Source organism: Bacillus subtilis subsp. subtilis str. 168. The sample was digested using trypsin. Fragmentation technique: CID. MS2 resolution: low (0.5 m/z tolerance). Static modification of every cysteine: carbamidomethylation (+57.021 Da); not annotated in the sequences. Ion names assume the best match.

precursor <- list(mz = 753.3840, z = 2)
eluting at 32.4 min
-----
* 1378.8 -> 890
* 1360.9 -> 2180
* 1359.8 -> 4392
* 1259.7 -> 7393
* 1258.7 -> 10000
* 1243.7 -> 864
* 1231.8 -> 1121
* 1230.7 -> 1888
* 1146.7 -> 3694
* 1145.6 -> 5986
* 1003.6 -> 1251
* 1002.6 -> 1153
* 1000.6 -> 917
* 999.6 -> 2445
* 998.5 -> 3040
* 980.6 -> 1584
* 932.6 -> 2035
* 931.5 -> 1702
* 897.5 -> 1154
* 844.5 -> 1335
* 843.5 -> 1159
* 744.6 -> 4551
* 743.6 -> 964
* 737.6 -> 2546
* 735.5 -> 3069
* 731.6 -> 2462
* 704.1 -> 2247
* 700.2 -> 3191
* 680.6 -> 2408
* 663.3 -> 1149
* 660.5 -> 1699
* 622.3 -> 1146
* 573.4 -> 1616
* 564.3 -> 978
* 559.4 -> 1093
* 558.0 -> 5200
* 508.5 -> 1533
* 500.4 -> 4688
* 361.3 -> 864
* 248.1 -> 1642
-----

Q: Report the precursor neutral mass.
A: 1504.753 Da, obtained as 2 × (m/z − 1.00728).

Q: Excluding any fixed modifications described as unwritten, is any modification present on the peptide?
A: No.

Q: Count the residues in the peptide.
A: Length: 12 residues.

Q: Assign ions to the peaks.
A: 248.1: y2 | 361.3: y3 | 500.4: y8++ | 508.5: y4 | 558.0: y9++ | 573.4: b9++ | 622.3: y10++ | 663.3: b5 | 680.6: b11++ | 704.1: y11++ | 744.6: parent-H2O++ | 843.5: y7 | 897.5: b7 | 980.6: b8-H2O | 998.5: b8 | 1145.6: b9 | 1146.7: b9 isotope | 1230.7: a10 | 1243.7: y10 | 1258.7: b10 | 1259.7: b10 isotope | 1359.8: b11 | 1360.9: b11 isotope

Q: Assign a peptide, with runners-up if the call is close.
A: VYEDRSFTFITK
Reliability: 0.99

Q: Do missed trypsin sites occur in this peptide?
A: The sequence shows 1: after R5.

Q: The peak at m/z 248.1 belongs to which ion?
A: It is y2 at m/z 248.1: the last 2 residues (TK), charge 1+.

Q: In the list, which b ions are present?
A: b5, b7, b8, b9, b10 and b11.